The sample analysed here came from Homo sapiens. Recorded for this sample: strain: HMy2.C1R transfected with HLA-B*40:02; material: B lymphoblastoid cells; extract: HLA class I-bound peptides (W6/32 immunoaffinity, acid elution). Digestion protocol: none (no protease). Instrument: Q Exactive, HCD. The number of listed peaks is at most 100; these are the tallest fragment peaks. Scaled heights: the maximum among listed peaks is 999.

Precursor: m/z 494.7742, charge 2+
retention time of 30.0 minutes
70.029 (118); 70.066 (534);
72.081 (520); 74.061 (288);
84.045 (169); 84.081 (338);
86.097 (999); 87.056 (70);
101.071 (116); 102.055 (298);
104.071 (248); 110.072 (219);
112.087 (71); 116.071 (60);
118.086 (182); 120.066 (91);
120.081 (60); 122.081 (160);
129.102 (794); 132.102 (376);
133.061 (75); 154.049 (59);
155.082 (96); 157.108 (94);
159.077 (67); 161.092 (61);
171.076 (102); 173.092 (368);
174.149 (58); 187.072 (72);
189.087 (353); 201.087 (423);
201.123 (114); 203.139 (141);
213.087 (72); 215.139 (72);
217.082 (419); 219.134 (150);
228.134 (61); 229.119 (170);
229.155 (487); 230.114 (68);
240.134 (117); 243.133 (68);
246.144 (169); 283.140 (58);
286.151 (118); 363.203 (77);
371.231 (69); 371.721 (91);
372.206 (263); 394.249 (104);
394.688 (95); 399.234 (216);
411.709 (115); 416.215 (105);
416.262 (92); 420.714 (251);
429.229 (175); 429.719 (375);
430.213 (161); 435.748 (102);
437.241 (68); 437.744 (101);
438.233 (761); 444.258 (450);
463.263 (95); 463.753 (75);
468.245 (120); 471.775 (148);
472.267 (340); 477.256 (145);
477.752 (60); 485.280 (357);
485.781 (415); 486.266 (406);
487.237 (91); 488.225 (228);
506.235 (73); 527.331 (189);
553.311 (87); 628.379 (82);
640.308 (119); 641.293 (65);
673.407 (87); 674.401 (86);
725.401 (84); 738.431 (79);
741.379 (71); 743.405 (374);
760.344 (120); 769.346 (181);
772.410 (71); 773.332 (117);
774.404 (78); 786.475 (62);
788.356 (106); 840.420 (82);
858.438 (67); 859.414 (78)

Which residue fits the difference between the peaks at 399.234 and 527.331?
The residue mass of lysine (K) is 128.095, which matches the gap of 128.097.

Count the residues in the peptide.
8 residues in total.

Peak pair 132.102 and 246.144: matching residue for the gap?
The peaks are 114.042 apart, matching asparagine (N) with residue mass 114.043.

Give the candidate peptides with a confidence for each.
RELKTDNL (99%)

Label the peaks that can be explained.
immonium T	74.06
immonium E-H2O	84.05
immonium K-NH3	84.08
immonium L/I	86.10
immonium N	87.06
immonium E	102.06
immonium R-NH3	112.09
y1	132.10
y2-H2O	228.13
y2-NH3	229.12
y2	246.14
b2	286.15
b6-H2O++	363.20
ELK internal	371.23
b6++	372.21
b3	399.23
b7-NH3++	420.71
b7++	429.23
prec-NH3++	486.27
b4	527.33
b5	628.38
b6-H2O	725.40
b6	743.41
b7-NH3	840.42

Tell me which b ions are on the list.
b2, b3, b4, b5, b6 and b7.

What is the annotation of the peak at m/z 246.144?
The signal at m/z 246.144 is annotated y2: the last 2 residues (NL), charge 1+.

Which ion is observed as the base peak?
The identity of the m/z 86.097 peak is immonium L/I: the immonium ion of leucine or isoleucine.

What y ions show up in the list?
y1 and y2.